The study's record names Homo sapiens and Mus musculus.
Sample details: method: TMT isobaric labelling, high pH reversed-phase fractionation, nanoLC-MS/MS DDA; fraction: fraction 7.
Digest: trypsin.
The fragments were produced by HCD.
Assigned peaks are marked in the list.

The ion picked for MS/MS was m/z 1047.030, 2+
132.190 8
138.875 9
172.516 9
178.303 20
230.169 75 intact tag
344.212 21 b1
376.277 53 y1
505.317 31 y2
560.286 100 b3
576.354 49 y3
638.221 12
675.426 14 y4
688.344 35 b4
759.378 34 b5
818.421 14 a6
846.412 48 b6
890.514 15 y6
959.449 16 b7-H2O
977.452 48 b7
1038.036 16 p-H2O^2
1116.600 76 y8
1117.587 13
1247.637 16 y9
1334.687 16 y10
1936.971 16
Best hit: [+229.1629]-NTDQASMPENTVAQ[+0.9840]K[+229.1629] 99%
Modified residues: a TMT 6/10/11-plex tag on the N-terminus, deamidation on Q14 and a TMT 6/10/11-plex tag on K15
Bond coverage: 11 of 14
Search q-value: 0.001